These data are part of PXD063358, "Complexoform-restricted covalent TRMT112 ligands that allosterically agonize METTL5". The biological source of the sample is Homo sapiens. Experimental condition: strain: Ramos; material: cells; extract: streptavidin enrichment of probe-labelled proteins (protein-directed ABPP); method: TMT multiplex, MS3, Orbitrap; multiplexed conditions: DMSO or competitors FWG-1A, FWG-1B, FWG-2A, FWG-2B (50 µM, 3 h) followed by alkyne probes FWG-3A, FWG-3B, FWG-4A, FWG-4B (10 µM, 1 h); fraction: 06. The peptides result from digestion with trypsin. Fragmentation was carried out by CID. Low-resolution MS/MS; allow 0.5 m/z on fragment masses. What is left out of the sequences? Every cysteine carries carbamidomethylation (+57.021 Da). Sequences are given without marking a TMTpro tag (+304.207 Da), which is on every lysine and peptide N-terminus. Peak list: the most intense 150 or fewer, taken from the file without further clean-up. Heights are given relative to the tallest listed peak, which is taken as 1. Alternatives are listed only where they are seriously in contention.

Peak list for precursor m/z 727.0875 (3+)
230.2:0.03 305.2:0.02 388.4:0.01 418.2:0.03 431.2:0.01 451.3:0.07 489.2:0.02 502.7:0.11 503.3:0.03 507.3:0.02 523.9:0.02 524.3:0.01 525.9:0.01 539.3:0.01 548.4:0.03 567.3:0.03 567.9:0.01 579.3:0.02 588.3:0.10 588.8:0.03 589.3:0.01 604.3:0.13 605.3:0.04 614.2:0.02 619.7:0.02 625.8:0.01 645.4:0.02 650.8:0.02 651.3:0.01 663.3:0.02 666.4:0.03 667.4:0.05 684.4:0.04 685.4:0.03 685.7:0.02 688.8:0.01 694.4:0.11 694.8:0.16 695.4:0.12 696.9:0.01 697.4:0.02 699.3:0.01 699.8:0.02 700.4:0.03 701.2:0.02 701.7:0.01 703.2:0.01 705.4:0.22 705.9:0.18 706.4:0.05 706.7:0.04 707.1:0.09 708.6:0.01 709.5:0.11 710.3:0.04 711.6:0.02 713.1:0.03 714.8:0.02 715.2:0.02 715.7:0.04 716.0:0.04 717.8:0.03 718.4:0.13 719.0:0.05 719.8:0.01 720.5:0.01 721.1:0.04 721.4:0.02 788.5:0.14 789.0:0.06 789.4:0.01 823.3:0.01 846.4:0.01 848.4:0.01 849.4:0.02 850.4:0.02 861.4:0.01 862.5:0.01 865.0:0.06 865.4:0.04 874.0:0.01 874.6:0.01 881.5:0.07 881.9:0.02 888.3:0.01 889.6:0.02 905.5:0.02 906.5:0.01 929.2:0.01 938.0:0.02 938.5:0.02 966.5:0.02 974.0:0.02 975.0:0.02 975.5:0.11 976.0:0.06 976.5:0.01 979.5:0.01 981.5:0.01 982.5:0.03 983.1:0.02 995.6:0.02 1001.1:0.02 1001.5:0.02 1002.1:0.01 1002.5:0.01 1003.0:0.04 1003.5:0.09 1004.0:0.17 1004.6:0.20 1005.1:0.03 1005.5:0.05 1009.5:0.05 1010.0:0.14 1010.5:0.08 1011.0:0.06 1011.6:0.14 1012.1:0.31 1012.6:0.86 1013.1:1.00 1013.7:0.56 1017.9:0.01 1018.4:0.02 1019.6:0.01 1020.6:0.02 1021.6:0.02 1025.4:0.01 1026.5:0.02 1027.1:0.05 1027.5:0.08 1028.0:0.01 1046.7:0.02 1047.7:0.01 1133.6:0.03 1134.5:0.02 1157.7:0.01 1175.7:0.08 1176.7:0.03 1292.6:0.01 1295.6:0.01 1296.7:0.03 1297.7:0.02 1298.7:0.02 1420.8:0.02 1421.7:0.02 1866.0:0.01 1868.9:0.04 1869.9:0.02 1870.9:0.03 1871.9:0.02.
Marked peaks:
- 451.3: y1 +K
- 1046.7: y3 +YK
- 523.9: y3^2
- 1175.7: y4 +E
- 788.5: y7^2 +RED
- 881.5: y9^2 +AD
- 418.2: b1 +I
- 489.2: b2 +A
- 604.3: b3 +D
- 1004.6: b6 +RED
- 502.7: b6^2
- 1133.6: b7 +E
- 567.3: b7^2
- 1296.7: b8 +Y
- 865.0: b9^2 +K
- 588.3: y9^3 or y4^2
- 605.3: b3 M+1
- 1047.7: y3 M+1
- 1134.5: b7 M+1
- 1176.7: y4 M+1
- 1297.7: b8 M+1
Candidate: IADREDEYKK
How sure: probable
Calculated monoisotopic mass: 2178.2466 Da; Precursor mass error: -2.7 ppm; Matched intensity: 15%; Bond coverage: 7 of 9; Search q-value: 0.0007; From protein: Splicing factor 3B subunit 1 (SF3B1, O75533); Location: 112-121; Order not shown by the fragments: R4-D6